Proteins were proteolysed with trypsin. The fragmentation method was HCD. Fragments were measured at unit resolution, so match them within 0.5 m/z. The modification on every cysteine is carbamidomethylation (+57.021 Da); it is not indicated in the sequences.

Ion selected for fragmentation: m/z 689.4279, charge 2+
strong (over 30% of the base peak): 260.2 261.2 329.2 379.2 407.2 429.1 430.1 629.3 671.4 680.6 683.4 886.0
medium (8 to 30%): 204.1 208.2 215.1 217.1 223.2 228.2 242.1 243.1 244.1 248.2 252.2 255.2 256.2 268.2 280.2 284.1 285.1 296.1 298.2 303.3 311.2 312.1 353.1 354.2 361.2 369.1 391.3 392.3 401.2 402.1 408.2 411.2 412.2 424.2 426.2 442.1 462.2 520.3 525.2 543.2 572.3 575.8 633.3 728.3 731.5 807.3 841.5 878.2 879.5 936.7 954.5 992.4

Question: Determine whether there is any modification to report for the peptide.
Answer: Nope.

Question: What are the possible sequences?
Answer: QPVVILVGPTAVGK
Estimated probability: 99%
Also possible: n/a

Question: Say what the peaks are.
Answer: y2 204.1 | y3 303.3 | b4-NH3 407.2 | b4-NH3 13C 408.2 | b4 424.2 | b5-NH3 520.3 | y6 572.3 | y7 629.3 | b6-NH3 633.3 | parent-H2O++ 680.6 | y8 728.3 | b7-H2O 731.5 | y9 841.5 | y10 954.5

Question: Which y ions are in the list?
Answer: y2, y3, y6, y7, y8, y9 and y10.